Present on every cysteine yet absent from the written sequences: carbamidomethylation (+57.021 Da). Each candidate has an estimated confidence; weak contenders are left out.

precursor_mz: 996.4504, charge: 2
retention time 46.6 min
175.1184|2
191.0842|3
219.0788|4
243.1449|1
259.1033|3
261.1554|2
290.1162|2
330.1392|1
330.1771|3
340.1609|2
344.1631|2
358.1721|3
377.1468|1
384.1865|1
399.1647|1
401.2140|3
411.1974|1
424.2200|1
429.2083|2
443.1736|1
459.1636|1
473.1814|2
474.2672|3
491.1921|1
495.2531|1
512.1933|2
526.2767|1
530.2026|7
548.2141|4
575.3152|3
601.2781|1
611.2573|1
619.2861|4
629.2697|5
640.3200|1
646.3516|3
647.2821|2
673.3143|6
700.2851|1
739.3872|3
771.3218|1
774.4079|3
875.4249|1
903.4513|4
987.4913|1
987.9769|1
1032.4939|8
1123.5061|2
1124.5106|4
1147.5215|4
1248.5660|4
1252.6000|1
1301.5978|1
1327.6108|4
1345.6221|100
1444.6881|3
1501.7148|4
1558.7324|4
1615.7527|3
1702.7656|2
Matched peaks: y(1) = 175.1184; a(2) = 191.0842; b(2) = 219.0788; internal-SGGG = 259.1033; b(3) = 290.1162; internal-QATG = 358.1721; b(4) = 377.1468; internal-PTDE = 443.1736; b(6)-H2O = 473.1814; y(4) = 474.2672; b(6) = 491.1921; b(7)-H2O = 530.2026; b(7) = 548.2141; y(5) = 575.3152; a(8) = 619.2861; b(8)-H2O = 629.2697; y(6) = 646.3516; b(8) = 647.2821; y(12)^2+ = 673.3143; y(7) = 774.4079; y(8) = 903.4513; y(9) = 1032.4939; y(10) = 1147.5215; y(11) = 1248.5660; y(12)-H2O = 1327.6108; y(12) = 1345.6221; y(13) = 1444.6881; y(14) = 1501.7148; y(15) = 1558.7324; y(16) = 1615.7527
Candidate: SMASGGGVPTDEEQATGLER
Estimated confidence: very strong
Modified residues: none
Theoretical neutral mass: 1990.8902 Da
Error: -2.0 ppm
Share of listed intensity explained: 81%
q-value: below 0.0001
Protein match: Cytochrome c oxidase subunit 5B, mitochondrial (COX5B, P10606)
Species: Homo sapiens

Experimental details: Organism(s): Homo sapiens. Experimental condition: material: retinal pigment epithelium, organelle-enriched fraction; clinical group: no AMD (Minnesota Grading System stage 1). The proteins had been digested by trypsin. MS used: Orbitrap Fusion Lumos.